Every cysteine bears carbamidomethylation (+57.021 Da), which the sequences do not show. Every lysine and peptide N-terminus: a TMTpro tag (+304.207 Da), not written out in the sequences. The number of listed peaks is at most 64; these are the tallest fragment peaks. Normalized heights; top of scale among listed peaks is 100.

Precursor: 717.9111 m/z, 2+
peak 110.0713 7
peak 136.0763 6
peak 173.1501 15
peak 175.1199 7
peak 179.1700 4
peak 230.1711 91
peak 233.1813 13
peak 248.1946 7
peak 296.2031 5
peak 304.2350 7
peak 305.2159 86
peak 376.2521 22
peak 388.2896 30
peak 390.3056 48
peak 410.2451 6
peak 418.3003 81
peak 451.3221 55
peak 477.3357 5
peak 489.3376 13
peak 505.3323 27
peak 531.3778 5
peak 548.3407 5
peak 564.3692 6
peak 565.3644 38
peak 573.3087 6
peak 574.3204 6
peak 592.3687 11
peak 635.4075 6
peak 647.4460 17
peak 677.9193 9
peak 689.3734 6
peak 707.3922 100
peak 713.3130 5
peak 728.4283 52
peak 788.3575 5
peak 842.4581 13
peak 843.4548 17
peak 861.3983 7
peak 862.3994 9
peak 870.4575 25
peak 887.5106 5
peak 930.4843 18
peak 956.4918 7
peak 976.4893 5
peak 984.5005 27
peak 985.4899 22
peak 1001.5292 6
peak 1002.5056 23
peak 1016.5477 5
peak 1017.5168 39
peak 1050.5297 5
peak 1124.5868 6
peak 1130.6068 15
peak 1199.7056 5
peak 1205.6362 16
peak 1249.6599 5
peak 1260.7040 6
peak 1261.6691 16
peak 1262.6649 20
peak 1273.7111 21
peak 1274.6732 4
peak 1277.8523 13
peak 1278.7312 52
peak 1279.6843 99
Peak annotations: 451.3221 (y1) | 565.3644 (y2) | 728.4283 (y3) | 843.4548 (y4) | 930.4843 (y5) | 1017.5168 (y6) | 418.3003 (b1) | 505.3323 (b2) | 592.3687 (b3) | 707.3922 (b4) | 870.4575 (b5) | 984.5005 (b6) | 548.3407 (y2-NH3) | 390.3056 (a1) | 477.3357 (a2) | 564.3692 (a3) | 842.4581 (a5) | 136.0763 (immonium Y) | 305.2159 (intact tag)
Peptide matches:
#1 LSSDYNK - 99%
PTMs: only the fixed ones
Molecular formula: C51[13C]14H105N11[15N]4O20
Monoisotopic mass: 1433.8011 Da
Precursor error: +4.5 ppm
Share of listed intensity explained: 50%
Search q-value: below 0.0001
Residues the ladder does not order: none

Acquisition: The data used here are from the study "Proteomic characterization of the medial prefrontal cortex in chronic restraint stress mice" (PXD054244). The sample is from Mus musculus. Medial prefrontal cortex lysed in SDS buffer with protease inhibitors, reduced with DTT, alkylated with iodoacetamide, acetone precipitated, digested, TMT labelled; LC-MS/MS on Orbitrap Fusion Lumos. The sample: material: medial prefrontal cortex. The digest was prepared with trypsin. Recorded on Orbitrap Fusion Lumos.